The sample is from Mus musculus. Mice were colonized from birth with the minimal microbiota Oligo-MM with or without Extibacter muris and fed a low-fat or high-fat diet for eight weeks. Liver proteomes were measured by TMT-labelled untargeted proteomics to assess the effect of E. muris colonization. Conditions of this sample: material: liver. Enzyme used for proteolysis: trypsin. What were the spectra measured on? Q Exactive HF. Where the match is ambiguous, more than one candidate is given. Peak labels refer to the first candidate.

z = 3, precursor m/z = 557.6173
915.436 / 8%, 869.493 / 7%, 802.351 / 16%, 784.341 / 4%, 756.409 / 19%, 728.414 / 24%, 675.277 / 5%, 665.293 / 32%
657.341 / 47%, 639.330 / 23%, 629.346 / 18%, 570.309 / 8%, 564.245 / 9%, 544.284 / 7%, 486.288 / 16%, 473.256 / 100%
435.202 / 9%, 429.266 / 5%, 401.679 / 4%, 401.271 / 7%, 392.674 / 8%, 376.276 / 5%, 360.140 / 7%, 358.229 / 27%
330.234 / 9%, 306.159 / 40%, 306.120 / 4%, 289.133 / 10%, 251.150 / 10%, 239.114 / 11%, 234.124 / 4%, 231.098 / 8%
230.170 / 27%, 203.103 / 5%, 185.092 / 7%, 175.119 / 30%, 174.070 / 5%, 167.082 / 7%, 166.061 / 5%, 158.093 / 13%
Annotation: 175.119: y1+ +R, 306.159: y2+ +M, 435.202: y3+ +E, 564.245: y4+ +E, 665.293: y5+ +T, 802.351: y6+ +H, 401.679: y6++, 915.436: y7+ +L, 358.229: b1+ +[TMT6plex]-Q, 473.256: b2+ +D, 570.309: b3+ +P, 657.341: b4+ +S, 756.409: b5+ +V, 869.493: b6+ +L, 158.093: y1-NH3+, 289.133: y2-NH3+, 784.341: y6-H2O+, 392.674: y6-H2O++, 639.330: b4-H2O+, 330.234: a1+, 629.346: a4+, 728.414: a5+, 167.082: internal-PS-H2O, 185.092: internal-PS, 203.103: internal-TE-CO, 231.098: internal-TE, 239.114: internal-HT, 251.150: internal-LH, 360.140: internal-TEE, 230.170: tag ion
Leading candidate: [TMT6plex]-QDPSVLHTEEMR (prob. 99%)
Modified residues: a TMT 6/10/11-plex tag on the N-terminus
Elemental formula: C67[13C]4H116N19[15N]O24S
Theoretical neutral mass: 1669.8297 Da
Error: +0.2 ppm
Bonds covered: 11 of 11
Protein: Hsc70-interacting protein (St13, Q99L47)
Protein positions: 18-29
Protein's organism: Mus musculus
Neutral mass: 1669.830 Da
Stretches of unproven order: none